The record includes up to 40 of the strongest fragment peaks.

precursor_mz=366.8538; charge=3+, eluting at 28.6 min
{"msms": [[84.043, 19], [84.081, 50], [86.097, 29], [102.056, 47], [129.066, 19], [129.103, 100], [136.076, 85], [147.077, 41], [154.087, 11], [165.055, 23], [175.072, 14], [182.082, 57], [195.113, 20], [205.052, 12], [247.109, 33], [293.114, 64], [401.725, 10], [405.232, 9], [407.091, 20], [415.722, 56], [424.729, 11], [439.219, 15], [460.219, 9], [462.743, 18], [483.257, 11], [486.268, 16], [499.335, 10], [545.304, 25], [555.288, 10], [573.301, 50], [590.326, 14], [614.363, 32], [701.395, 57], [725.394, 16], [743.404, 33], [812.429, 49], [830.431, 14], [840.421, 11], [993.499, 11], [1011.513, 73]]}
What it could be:
1. SSDRTIKEY (confidence 98%)
Modified residues: none
Chemical formula: C46H75N13O18
Share of listed intensity explained: 47%
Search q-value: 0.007
Protein match: Glycogen phosphorylase, liver form (PYGL, P06737)
Protein positions: 813-821
Observed mass: 1097.540 Da
Assignments:
* 84.043 = imm. E-H2O
* 84.081 = imm. K-NH3
* 86.097 = imm. L/I
* 102.056 = imm. E
* 136.076 = imm. Y
* 147.077 = a2
* 175.072 = b2
* 182.082 = y1
* 293.114 = y2-H2O
* 405.232 = y6 2+
* 439.219 = y3
* 460.219 = internal-SDRT
* 462.743 = y7 2+
* 486.268 = internal-DRTI
* 499.335 = internal-RTIK
* 993.499 = y8-H2O
* 1011.513 = y8

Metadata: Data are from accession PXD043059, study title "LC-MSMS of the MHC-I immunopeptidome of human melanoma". organism=Homo sapiens. Sample conditions: extract: MHC class I immunoprecipitated peptides. The peptides were measured without protease digestion. Mass spectrometer: orbitrap.